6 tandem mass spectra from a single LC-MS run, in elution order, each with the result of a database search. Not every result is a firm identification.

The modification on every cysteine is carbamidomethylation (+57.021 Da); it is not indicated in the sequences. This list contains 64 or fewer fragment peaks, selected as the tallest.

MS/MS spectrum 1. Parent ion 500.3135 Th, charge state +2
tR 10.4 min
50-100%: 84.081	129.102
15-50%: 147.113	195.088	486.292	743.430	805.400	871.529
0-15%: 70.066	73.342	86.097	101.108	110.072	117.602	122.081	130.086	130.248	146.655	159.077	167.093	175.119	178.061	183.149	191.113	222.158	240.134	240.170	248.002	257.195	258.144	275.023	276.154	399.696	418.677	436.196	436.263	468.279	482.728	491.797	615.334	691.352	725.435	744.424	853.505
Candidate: KKKEPIEK
Probability: 99%
Formula: C45H82N12O13; Mass error: +0.0 ppm; Protein: Nucleolar RNA helicase 2 (DDX21, Q9NR30); Residues: 97-104; Protein's organism: Homo sapiens
Matched peaks: 147.113 is y(1), 276.154 is y(2), 486.292 is y(4), 615.334 is y(5), 743.430 is y(6), 871.529 is y(7), 436.263 is y(7)++, 257.195 is b(2), 853.505 is b(7), 129.102 is y(1)-H2O, 130.086 is y(1)-NH3, 258.144 is y(2)-H2O, 468.279 is y(4)-H2O, 240.170 is b(2)-NH3, 101.108 is a(1), 491.797 is parent-NH3++, 70.066 is immonium P, 84.081 is immonium K-NH3, 86.097 is immonium L/I

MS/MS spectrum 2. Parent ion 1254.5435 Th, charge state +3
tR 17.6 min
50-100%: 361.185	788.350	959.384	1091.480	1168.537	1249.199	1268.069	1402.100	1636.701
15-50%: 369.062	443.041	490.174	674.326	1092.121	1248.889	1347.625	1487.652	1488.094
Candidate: SGDETPGSEVPGDKAAEEQGDDQDSEKSKPAGSDGER
Probability: 60%
Matched peaks: 361.185 is y(3), 788.350 is y(8), 1347.625 is y(13), 674.326 is y(13)++, 1402.100 is y(27)++, 1636.701 is y(32)++, 490.174 is b(5), 959.384 is b(10), 1487.652 is b(29)++, 1248.889 is parent-NH3+++

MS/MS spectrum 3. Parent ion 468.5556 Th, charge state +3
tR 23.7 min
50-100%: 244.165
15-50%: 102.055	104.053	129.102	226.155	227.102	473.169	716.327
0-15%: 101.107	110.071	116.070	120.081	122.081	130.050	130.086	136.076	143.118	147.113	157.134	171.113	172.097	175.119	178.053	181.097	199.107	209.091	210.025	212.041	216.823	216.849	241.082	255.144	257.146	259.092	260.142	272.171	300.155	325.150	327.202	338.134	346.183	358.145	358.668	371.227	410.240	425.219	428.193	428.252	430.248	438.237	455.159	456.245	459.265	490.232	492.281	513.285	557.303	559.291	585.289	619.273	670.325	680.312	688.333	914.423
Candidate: MKGLEEPEMDPK
Probability: 99%
Formula: C59H98N14O21S2; Mass error: -1.6 ppm; Protein: Heterogeneous nuclear ribonucleoprotein U-like protein 2 (HNRNPUL2, Q1KMD3); Residues: 495-506; Protein's organism: Homo sapiens
Matched peaks: 147.113 is y(1), 244.165 is y(2), 490.232 is y(4), 619.273 is y(5), 716.327 is y(6), 358.668 is y(6)++, 260.142 is b(2), 430.248 is b(4), 559.291 is b(5), 688.333 is b(6), 914.423 is b(8), 129.102 is y(1)-H2O, 130.086 is y(1)-NH3, 226.155 is y(2)-H2O, 670.325 is b(6)-H2O, 358.145 is PEM internal, 473.169 is PEMD internal, 101.107 is immonium K, 102.055 is immonium E, 104.053 is immonium M
Probable co-eluting peptide: ALDKLDGTEINGR, charge 3, m/z 467.91; its peaks: 175.119 is y(1), 300.155 is b(3), 346.183 is y(3), 428.252 is b(4), 459.265 is y(4)

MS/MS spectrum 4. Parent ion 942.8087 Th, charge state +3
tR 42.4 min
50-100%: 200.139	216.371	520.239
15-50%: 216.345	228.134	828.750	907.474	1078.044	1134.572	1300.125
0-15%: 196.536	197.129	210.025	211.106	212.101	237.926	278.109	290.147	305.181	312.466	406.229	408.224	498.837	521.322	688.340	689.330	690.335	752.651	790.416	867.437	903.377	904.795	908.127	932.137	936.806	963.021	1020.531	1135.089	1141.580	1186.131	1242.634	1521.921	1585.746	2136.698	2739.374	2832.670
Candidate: NLDDTIDDEKLRKEFSPFGSITSAK
Probability: 90%
Formula: C123H196N32O44; Mass error: -1.4 ppm; Protein: Polyadenylate-binding protein 4 (PABPC4, Q13310); Residues: 300-324; Protein's organism: Homo sapiens
Matched peaks: 305.181 is y(3), 406.229 is y(4), 907.474 is y(9), 1141.580 is y(11), 963.021 is y(17)++, 1020.531 is y(18)++, 1078.044 is y(19)++, 1134.572 is y(20)++, 1242.634 is y(22)++, 828.750 is y(22)+++, 1300.125 is y(23)++, 904.795 is y(24)+++, 228.134 is b(2), 211.106 is b(2)-NH3, 200.139 is a(2), 936.806 is parent-H2O+++

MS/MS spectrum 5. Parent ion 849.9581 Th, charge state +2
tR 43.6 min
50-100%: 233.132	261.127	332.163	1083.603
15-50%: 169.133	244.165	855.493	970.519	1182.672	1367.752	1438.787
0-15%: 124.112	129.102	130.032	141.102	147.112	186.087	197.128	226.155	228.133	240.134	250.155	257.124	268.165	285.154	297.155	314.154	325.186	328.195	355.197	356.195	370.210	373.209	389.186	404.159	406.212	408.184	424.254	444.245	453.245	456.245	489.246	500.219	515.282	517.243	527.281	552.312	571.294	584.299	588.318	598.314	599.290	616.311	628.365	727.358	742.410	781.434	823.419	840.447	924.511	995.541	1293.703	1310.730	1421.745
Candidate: M[Oxidation]IAGQVLDINLAAEPK
Probability: 99%
Formula: C74H127N19O24S; Mass error: -0.3 ppm; Protein: Heterogeneous nuclear ribonucleoproteins C1/C2 (HNRNPC, P07910); Residues: 74-89; Protein's organism: Homo sapiens
Matched peaks: 147.112 is y(1), 244.165 is y(2), 373.209 is y(3), 444.245 is y(4), 515.282 is y(5), 628.365 is y(6), 742.410 is y(7), 855.493 is y(8), 970.519 is y(9), 1083.603 is y(10), 1182.672 is y(11), 1310.730 is y(12), 1367.752 is y(13), 1438.787 is y(14), 261.127 is b(2), 332.163 is b(3), 389.186 is b(4), 517.243 is b(5), 616.311 is b(6), 129.102 is y(1)-H2O, 226.155 is y(2)-H2O, 355.197 is y(3)-H2O, 1293.703 is y(12)-NH3, 197.128 is b(2)-CH4SO, 268.165 is b(3)-CH4SO, 314.154 is b(3)-H2O, 325.186 is b(4)-CH4SO, 453.245 is b(5)-CH4SO, 500.219 is b(5)-NH3, 552.312 is b(6)-CH4SO, 599.290 is b(6)-NH3, 233.132 is a(2), 489.246 is a(5), 588.318 is a(6), 186.087 is GQ internal, 228.133 is QV internal, 257.124 is AGQ internal, 285.154 is GQV internal, 356.195 is AGQV internal, 370.210 is IAGQ internal, 456.245 is QVLD internal

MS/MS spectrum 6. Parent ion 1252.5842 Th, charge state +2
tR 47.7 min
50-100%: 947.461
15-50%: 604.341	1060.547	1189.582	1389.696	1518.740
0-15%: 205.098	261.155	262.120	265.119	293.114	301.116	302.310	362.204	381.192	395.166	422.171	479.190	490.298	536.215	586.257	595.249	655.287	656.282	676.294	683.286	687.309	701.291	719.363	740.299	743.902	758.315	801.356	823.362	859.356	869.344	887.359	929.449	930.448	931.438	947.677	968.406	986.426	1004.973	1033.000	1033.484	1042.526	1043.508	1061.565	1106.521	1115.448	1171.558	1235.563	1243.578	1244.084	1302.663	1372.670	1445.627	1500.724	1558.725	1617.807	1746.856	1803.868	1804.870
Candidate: EYFGGFGEVESIELPMDNKTNK
Probability: 99%
Formula: C111H166N26O38S; Mass error: -1.5 ppm; Protein: Heterogeneous nuclear ribonucleoprotein D0 (HNRNPD, Q14103); Residues: 200-221; Protein's organism: Homo sapiens
Matched peaks: 261.155 is y(2), 362.204 is y(3), 490.298 is y(4), 604.341 is y(5), 719.363 is y(6), 947.461 is y(8), 1060.547 is y(9), 1189.582 is y(10), 1302.663 is y(11), 1389.696 is y(12), 1518.740 is y(13), 1617.807 is y(14), 1746.856 is y(15), 1803.868 is y(16), 1033.000 is y(19)++, 1106.521 is y(20)++, 293.114 is b(2), 701.291 is b(6), 758.315 is b(7), 887.359 is b(8), 986.426 is b(9), 1115.448 is b(10), 929.449 is y(8)-H2O, 930.448 is y(8)-NH3, 1042.526 is y(9)-H2O, 1043.508 is y(9)-NH3, 1171.558 is y(10)-H2O, 1372.670 is y(12)-NH3, 1500.724 is y(13)-H2O, 422.171 is b(3)-H2O, 479.190 is b(4)-H2O, 536.215 is b(5)-H2O, 683.286 is b(6)-H2O, 740.299 is b(7)-H2O, 869.344 is b(8)-H2O, 968.406 is b(9)-H2O, 265.119 is a(2), 859.356 is a(8), 1243.578 is parent-H2O++, 1244.084 is parent-NH3++, 205.098 is FG internal, 262.120 is FGG internal, 687.309 is PMDNKT internal, 1804.870 is y(16) 13C

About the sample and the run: Organism(s): Homo sapiens. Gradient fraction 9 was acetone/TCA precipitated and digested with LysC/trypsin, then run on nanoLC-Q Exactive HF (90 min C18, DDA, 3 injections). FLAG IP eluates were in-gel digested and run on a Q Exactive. The protein sample was treated with trypsin for digestion.